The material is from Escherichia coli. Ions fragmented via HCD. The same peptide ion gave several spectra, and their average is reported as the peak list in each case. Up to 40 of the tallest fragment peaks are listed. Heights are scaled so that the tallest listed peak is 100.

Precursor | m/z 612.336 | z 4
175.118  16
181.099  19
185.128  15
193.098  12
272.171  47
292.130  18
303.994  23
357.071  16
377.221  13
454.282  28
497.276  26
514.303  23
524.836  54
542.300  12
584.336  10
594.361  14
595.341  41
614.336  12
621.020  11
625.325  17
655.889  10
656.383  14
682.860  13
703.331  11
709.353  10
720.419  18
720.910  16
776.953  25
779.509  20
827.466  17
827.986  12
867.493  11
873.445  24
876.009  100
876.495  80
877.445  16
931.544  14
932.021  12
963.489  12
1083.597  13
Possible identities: {"ALGYYQPTIEFDLRPPPKKGR": "probable, 90%"}
Cleavages seen: 9 of 20 | Order not shown by the fragments: A1-L2, G3-Q6, F11-D12, L13-R14, P15-G20
Identified fragments:
175.118  16 "y1"
181.099  19 "none"
185.128  15 "b2"
193.098  12 "none"
272.171  47 "none"
292.130  18 "none"
303.994  23 "none"
357.071  16 "none"
377.221  13 "none"
454.282  28 "none"
497.276  26 "none"
514.303  23 "none"
524.836  54 "y9(2+)"
542.300  12 "none"
584.336  10 "y15(3+)"
594.361  14 "none"
595.341  41 "none"
614.336  12 "none"
621.020  11 "none"
625.325  17 "none"
655.889  10 "y11(2+)"
656.383  14 "y11(2+) M+1"
682.860  13 "none"
703.331  11 "int. PTIEFD"
709.353  10 "none"
720.419  18 "y12(2+)"
720.910  16 "y12(2+) M+1"
776.953  25 "y13(2+)"
779.509  20 "y7"
827.466  17 "y14(2+)"
827.986  12 "none"
867.493  11 "y15-NH3(2+)"
873.445  24 "none"
876.009  100 "y15(2+)"
876.495  80 "none"
877.445  16 "none"
931.544  14 "y16-NH3(2+)"
932.021  12 "none"
963.489  12 "none"
1083.597  13 "none"